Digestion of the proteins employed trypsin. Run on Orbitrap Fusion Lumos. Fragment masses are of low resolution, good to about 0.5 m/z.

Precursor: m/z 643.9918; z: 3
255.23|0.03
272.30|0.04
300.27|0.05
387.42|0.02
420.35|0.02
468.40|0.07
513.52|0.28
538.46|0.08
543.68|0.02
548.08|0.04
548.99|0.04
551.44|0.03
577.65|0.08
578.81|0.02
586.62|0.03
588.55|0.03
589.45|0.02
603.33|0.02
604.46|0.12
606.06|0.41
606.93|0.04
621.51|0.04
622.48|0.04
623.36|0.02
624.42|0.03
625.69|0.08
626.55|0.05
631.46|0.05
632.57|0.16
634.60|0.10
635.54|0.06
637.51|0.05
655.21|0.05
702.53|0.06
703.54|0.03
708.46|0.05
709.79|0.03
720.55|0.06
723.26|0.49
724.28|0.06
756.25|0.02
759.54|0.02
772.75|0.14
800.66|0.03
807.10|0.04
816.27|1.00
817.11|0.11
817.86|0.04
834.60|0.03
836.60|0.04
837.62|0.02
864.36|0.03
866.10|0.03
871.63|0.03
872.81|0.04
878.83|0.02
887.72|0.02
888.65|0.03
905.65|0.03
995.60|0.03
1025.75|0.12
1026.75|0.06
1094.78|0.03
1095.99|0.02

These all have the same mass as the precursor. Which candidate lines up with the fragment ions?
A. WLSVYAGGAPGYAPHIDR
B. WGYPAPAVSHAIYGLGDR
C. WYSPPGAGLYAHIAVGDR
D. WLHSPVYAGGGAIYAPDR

Option: A; peptide: WLSVYAGGAPGYAPHIDR. In terms of matched b and y ions, the counts are 18 for A, 4 for B, 7 for C and 11 for D.

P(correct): 0.99
Annotated peaks:
- y5, 637.51
- y6, 708.46
- y7, 871.63
- y9, 1025.75
- y9++, 513.52
- y10++, 548.99
- y11++, 577.65
- y12++, 606.06
- y14++, 723.26
- y15++, 772.75
- y16++, 816.27
- b2, 300.27
- b3, 387.42
- b6, 720.55
- b8, 834.60
- b9, 905.65
- y13-H2O++, 632.57
- b4-H2O, 468.40
- b5-H2O, 631.46
- b6-H2O, 702.53
- b7-H2O, 759.54
- b6-H2O iso1, 703.54
- y9 iso1, 1026.75